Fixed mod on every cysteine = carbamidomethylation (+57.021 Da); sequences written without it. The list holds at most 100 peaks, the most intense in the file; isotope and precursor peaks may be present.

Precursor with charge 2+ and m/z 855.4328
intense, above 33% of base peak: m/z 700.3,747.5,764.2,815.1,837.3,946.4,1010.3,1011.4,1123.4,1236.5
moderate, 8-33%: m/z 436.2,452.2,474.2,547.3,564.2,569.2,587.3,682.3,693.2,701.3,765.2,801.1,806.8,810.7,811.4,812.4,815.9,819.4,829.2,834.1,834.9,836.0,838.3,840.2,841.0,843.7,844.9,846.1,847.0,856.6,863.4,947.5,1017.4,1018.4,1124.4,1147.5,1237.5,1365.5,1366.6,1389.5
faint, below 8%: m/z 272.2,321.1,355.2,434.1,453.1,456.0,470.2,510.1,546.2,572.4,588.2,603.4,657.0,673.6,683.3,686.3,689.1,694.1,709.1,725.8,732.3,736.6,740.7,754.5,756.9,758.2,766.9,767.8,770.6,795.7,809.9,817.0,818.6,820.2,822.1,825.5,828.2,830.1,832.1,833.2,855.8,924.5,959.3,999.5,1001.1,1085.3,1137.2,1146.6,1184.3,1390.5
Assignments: y3 (321.1); y4 (436.2); y5 (564.2); y6 (693.2); y7 (764.2); y8 (863.4); y9 (1010.3); y10 (1123.4); y11 (1236.5); y12 (1365.5); y13^2 (747.5); b4 (474.2); b5 (587.3); b6 (700.3); b8 (946.4); b9 (1017.4); b10 (1146.6); b12 (1389.5); b4-H2O (456.0); b5-H2O (569.2); b6-H2O (682.3); b9-H2O (999.5); a7 (819.4); b5 iso1 (588.2); y6 iso1 (694.1); b6 iso1 (701.3); y7 iso1 (765.2); b8 iso1 (947.5); y9 iso1 (1011.4); b9 iso1 (1018.4); y10 iso1 (1124.4); y11 iso1 (1237.5); y12 iso1 (1366.6); b12 iso1 (1390.5)
Assignment: TDKEIIFVAEQDSSK
Certainty: confident, 99%
PTMs: none; Mass error: -0.5 ppm; Intensity explained: 56%; Backbone bonds with an ion: 11 of 14; Species: Drosophila melanogaster; Measured neutral mass: 1708.851 Da; Residues whose order the peaks leave open: T1-D2, S13-K15

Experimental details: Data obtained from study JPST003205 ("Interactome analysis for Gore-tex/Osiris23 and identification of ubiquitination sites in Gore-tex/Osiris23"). The sample under study is from Drosophila melanogaster. Experimental condition: strain: Schneider 2 (S2) cells; material: cultured cells; medium: Sf-900II serum-free medium. The protease here was trypsin. MS2 resolution: low (0.5 m/z tolerance).